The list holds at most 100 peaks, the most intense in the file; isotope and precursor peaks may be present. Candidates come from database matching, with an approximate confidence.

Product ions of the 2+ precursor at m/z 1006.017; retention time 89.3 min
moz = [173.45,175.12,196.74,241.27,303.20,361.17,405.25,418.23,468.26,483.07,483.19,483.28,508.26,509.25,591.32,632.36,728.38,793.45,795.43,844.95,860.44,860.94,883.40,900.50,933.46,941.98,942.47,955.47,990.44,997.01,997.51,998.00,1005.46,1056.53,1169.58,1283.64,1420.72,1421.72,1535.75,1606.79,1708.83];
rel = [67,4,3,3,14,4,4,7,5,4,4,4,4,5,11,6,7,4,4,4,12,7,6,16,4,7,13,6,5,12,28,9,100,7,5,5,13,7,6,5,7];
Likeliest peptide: KYIADHNINFYTIDGVK
Confidence: secure, 99%
Not ruled out: -
Modified residues: none
Formula: C93H139N23O27
Theoretical neutral mass: 2010.0211 Da
Explained intensity: 41%
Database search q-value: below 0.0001
Protein match: Pyruvate:ferredoxin (Flavodoxin) oxidoreductase (nifJ, A0ABV1D9L2)
Residues: 527-543
Observed mass: 2010.019 Da
Matched peaks: 303.20 y3; 405.25 b3; 418.23 y4; 591.32 b5; 632.36 y6; 728.38 b6; 795.43 y7; 860.44 y15^2+; 860.94 y15^2+ isotope; 933.46 y16-NH3^2+; 941.98 y16^2+; 942.47 y16^2+ isotope; 997.01 parent-H2O^2+; 997.51 parent-NH3^2+; 1056.53 y9; 1420.72 y12; 1421.72 y12 isotope; 1535.75 y13; 1606.79 y14; 1708.83 b14

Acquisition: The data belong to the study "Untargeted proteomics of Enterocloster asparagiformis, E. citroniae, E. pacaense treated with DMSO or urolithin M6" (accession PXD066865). Sample details: material: cell lysate; treatment: vehicle (DMSO); time: 4 h. The digestion used trypsin. MS instrument: Orbitrap Fusion.